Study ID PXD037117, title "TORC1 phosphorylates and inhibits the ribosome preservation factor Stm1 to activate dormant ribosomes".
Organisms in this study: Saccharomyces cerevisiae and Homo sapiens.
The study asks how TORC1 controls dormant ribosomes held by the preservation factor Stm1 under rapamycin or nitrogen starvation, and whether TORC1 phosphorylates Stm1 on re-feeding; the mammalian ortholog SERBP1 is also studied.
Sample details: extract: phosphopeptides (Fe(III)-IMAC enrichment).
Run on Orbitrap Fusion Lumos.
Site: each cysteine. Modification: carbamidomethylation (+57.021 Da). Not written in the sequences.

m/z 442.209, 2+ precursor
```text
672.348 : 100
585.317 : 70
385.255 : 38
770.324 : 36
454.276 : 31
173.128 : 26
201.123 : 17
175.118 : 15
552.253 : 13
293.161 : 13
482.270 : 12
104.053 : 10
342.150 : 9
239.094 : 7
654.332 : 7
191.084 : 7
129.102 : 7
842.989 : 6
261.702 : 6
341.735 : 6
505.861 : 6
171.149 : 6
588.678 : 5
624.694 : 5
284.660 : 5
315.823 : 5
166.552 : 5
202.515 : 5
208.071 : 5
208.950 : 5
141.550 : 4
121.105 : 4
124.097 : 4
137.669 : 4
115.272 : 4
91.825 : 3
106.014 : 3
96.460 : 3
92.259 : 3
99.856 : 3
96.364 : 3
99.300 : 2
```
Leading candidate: LSMS(ph)PLR
Confidence: very high
Elemental formula: C34H63N10O13PS
Matched intensity: 72%
Backbone bonds with an ion: 5 of 6
Residues the ladder does not order: P5-L6
Ion assignments:
| m/z | ion |
|---|---|
| 672.348 | y6-H3PO4 |
| 585.317 | y5-H3PO4 |
| 385.255 | y3 |
| 770.324 | y6 |
| 454.276 | y4-H3PO4 |
| 173.128 | a2 |
| 201.123 | b2 |
| 175.118 | y1 |
| 552.253 | y4 |
| 293.161 | y5-H3PO4++ |
| 104.053 | M immonium |
| 342.150 | y5++ |